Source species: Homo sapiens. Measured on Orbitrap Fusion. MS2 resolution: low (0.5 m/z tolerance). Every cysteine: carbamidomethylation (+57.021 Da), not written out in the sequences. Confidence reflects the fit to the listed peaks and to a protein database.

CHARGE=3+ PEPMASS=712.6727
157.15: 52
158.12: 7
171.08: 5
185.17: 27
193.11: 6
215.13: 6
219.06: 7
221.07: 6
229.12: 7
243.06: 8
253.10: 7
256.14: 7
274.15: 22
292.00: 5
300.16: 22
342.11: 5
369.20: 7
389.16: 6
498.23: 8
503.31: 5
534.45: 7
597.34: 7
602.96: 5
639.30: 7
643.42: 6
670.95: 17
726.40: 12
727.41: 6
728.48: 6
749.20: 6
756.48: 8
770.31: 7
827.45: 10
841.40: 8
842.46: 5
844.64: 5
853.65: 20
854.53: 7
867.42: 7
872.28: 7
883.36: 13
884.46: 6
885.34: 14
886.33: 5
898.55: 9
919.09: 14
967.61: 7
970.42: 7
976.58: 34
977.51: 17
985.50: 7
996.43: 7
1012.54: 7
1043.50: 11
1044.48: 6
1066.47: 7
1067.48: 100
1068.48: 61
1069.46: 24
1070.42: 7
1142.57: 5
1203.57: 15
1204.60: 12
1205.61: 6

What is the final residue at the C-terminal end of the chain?
Arginine, symbol R.

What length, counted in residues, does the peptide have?
The peptide is 18 residues long.

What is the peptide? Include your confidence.
1) ALDMSYDHK[+8.0142]PEDEVELAR[+10.0083] [very strong]

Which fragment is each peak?
157.15 is a2, 185.17 is y1 or b2, 256.14 is y2, 300.16 is b3, 369.20 is y3, 498.23 is y4, 597.34 is y5, 639.30 is b11-H2O²⁺, 670.95 is y11²⁺, 726.40 is y6, 727.41 is y6 13C, 728.48 is y12²⁺, 770.31 is b13²⁺, 841.40 is y7, 842.46 is y7 13C, 853.65 is y14²⁺, 919.09 is y15²⁺, 970.42 is y8, 976.58 is y16²⁺ or b17²⁺, 1067.48 is y9, 1068.48 is y9 13C, 1203.57 is y10, 1204.60 is y10 13C

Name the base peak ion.
The annotation at m/z 1067.48 is y9, which stands for the last 9 residues (PEDEVELAR), charge 1+.

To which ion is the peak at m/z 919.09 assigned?
The peak at m/z 919.09 comes from y15²⁺, that is, the last 15 residues (MSYDHKPEDEVELAR), charge 2+.

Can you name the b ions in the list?
b3 and b13.